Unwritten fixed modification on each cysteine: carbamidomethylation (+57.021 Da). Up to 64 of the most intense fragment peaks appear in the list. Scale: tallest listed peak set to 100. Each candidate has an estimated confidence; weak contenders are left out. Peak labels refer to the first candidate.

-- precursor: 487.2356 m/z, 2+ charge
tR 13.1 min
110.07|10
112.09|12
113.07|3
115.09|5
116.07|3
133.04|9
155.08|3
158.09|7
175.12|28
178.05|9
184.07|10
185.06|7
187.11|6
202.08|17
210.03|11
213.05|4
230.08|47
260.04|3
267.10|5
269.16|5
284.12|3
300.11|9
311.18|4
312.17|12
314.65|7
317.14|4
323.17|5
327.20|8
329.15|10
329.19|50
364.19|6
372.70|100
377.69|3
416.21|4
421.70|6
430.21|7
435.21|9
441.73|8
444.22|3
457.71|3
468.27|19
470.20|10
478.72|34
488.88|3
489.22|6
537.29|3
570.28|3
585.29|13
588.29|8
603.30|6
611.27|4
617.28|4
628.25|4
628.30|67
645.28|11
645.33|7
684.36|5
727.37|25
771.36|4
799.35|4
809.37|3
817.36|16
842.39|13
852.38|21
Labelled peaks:
y(1)	175.12
y(3)	329.19
y(5)	645.33
y(5)++	323.17
y(6)++	372.70
y(7)++	430.21
b(2)	230.08
b(3)	329.15
b(5)	645.28
b(7)	799.35
y(1)-NH3	158.09
y(3)-H2O	311.18
y(3)-NH3	312.17
y(4)-NH3	468.27
y(5)-NH3	628.30
y(5)-NH3++	314.65
y(6)-NH3	727.37
y(6)-NH3++	364.19
y(7)-NH3	842.39
y(7)-NH3++	421.70
b(2)-NH3	213.05
b(5)-NH3	628.25
a(2)	202.08
a(5)	617.28
a(7)	771.36
precursor-NH3++	478.72
int PG	155.08
int CR	317.14
int VCR	416.21
imm. R-NH3	112.09
imm. C(cam)	133.04
Best candidate: NDVCRPGR
Assignment confidence: 99%
Competing matches: nothing close
Modifications: only the fixed ones
Elemental formula: C37H64N16O13S
Precursor error: +0.7 ppm
Intensity explained: 71%
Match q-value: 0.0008
Protein match: Sodium/potassium-transporting ATPase subunit beta-2 (Atp1b2, P14231)
Residues: 126-133
Taxon: Mus musculus
Observed mass: 972.457 Da

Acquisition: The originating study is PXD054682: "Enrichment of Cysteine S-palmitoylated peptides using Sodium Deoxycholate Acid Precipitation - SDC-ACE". The study covers Acyrthosiphon pisum and Mus musculus. The study introduces SDC-ACE, an enrichment method for S-palmitoylated peptides based on their co-precipitation with sodium deoxycholate under acidic conditions. It is applied to mouse brain, to six mouse tissues compared by TMTpro labelling, and to brains of diabetic db/db mice versus wild type. Sample conditions: material: tissue membrane protein fraction (pooled TMT mix of six tissues); tmt channels: kidney, heart, brain, liver, brown adipose tissue, white adipose tissue (2 replicates each), tissue mixture; extract: SDC-ACE enriched de-palmitoylated peptides; method: TMTpro labelling, high pH RP fractionation, Orbitrap Exploris 480, HCD; fraction: high pH fraction 02. Peptides were generated by digestion with trypsin. Fragmentation method: HCD.